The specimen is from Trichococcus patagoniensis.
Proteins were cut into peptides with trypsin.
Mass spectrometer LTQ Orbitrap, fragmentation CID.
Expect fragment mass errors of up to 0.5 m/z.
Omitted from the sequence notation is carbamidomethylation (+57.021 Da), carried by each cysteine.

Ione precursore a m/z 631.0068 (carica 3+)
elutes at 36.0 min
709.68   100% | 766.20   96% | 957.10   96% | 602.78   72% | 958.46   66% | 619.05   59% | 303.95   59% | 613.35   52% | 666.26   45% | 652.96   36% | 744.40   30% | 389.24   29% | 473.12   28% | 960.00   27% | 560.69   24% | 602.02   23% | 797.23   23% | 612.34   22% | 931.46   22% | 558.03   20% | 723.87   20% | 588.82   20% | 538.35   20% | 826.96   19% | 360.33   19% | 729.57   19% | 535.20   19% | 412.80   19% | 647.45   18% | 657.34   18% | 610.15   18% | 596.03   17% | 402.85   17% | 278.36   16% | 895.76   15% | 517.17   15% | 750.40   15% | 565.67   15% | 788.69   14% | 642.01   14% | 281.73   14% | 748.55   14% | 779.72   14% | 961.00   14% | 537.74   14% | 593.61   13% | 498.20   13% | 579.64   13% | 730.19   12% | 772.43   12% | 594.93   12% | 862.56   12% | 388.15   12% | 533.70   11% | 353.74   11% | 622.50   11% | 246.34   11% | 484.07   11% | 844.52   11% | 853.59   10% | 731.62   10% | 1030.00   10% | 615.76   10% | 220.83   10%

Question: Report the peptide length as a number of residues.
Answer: 16 residues.

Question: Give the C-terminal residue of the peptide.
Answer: Arginine (R)

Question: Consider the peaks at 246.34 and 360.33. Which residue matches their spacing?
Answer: The step is 113.99; asparagine (N) has residue mass 114.04 and matches it.

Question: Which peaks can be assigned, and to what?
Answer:
246.34: y2
360.33: y3
473.12: y4 or y8(2+)
588.82: b10(2+)
602.02: y10(2+)
666.26: y11(2+)
709.68: b12(2+)
766.20: b13(2+)
844.52: y7

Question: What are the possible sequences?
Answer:
#1 GYQLVQEKTEELLNAR - firm